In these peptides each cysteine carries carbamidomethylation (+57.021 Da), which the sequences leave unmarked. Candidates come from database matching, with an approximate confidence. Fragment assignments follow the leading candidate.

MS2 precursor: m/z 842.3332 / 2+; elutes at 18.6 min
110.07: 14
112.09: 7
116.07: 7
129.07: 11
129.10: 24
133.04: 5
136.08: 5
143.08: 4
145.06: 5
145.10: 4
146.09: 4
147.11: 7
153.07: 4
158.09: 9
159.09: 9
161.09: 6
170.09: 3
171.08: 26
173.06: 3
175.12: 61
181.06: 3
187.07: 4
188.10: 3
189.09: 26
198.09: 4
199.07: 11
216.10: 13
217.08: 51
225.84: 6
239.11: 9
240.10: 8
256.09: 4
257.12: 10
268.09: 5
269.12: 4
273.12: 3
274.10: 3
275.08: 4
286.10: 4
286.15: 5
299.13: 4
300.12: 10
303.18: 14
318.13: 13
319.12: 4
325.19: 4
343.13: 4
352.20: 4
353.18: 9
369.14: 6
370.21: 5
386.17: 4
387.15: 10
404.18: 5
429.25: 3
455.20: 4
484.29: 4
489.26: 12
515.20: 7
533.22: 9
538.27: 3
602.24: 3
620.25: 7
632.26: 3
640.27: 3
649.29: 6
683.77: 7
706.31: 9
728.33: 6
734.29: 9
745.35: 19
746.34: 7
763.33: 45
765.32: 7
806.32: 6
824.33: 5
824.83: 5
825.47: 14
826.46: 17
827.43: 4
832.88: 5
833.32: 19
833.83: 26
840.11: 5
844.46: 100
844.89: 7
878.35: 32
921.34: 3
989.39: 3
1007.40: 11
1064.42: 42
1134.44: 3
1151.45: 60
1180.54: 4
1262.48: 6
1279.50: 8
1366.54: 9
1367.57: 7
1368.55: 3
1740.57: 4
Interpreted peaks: 112.09 imm(R-NH3), 133.04 imm(C(cam)), 145.06 SG internal, 158.09 y1-NH3+, 159.09 imm(W), 173.06 DG internal, 175.12 y1+, 187.07 GE internal, 188.10 SQ-CO internal, 189.09 a2+, 198.09 SQ-H2O internal, 199.07 b2-H2O+, 216.10 SQ internal, 217.08 b2+, 256.09 SGE-H2O internal, 273.12 QSG internal, 274.10 SGE internal, 275.08 GGC internal, 286.15 y2-NH3+, 300.12 b3-H2O+, 303.18 y2+, 318.13 b3+, 387.15 b4-H2O+, 404.18 TSQS internal, 489.26 y3+, 515.20 b5-H2O+, 533.22 b5+, 602.24 b6-H2O+, 620.25 b6+, 632.26 y4-NH3+, 649.29 y4+, 683.77 y12++, 706.31 y5+, 734.29 y13++, 763.33 y6+, 806.32 b8+, 833.32 precursor-H2O++, 833.83 precursor-NH3++, 878.35 y7+, 921.34 b9+, 989.39 y8-H2O+, 1007.40 y8+, 1064.42 y9+, 1151.45 y10+, 1262.48 y11-NH3+, 1279.50 y11+, 1366.54 y12+
Peptide: TDTSQSGEDGGCWQR, 99%
Modifications: only the fixed ones
Mass error: -4.3 ppm
Bonds covered: 13 of 14
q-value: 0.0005
Taxon: Homo sapiens

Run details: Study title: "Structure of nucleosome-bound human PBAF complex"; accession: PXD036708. Derived from Homo sapiens. Recorded for this sample: strain: Expi293F; material: purified recombinant PBAF complex bound to acetylated nucleosome; treatment: DSS cross-linking with ADP-BeF3. Digest: trypsin. Instrument = Q Exactive; fragmentation = HCD.